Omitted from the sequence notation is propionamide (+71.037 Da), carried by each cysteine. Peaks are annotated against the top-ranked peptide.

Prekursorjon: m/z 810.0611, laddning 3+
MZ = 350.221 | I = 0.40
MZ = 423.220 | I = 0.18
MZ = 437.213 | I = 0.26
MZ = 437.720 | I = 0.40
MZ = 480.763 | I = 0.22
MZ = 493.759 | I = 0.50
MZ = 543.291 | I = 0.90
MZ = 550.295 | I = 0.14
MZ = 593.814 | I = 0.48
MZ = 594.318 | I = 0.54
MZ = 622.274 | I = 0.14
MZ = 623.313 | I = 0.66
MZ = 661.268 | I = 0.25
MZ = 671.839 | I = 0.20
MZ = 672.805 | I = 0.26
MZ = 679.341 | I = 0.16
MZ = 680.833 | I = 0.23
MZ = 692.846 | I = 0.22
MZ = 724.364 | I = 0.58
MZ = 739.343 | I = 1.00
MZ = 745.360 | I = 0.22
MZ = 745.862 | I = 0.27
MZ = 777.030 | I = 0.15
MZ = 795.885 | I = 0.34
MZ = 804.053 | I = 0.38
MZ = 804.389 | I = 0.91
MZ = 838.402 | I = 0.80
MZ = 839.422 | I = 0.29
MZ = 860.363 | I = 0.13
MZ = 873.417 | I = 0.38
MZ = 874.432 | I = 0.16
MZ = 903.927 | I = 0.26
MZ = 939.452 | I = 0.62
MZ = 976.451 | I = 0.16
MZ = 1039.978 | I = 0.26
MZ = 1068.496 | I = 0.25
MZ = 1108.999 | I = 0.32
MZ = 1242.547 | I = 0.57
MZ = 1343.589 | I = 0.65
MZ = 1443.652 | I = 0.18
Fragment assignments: 350.221 [b3], 437.213 [b8^2], 493.759 [b9^2], 543.291 [b10^2], 550.295 [b5], 593.814 [b11^2], 594.318 [b11^2 isotope], 623.313 [y5], 671.839 [b12-18^2], 679.341 [b6], 680.833 [b12^2], 724.364 [y6], 739.343 [y19^3], 745.360 [b13^2], 745.862 [b13^2 isotope], 777.030 [y20^3], 795.885 [b14^2], 804.053 [parent-18^3], 804.389 [parent-17^3], 838.402 [y7], 873.417 [b8], 939.452 [y8], 1039.978 [y18^2], 1068.496 [y9], 1242.547 [y10], 1343.589 [y11]
Peptide: VLHEAEGHIVTCETNTGEVYR
How sure: 0.99
PTMs: only the fixed ones | Explained intensity: 79% | Cleavages seen: 14 of 20 | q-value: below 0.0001 | Protein match: Small nuclear ribonucleoprotein Sm D3 (SNRPD3, P62318) | Protein's organism: Homo sapiens | Measured neutral mass: 2427.161 Da | Stretches of unproven order: E4-A5, G7-H8, G17-R21

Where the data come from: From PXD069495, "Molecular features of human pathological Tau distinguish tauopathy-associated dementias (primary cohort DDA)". Species of origin: Homo sapiens. Conditions of this sample: material: cerebral cortex; clinical group: chronic traumatic encephalopathy; extract: sarkosyl-insoluble fraction. Digested with trypsin. These spectra were measured on timsTOF Pro.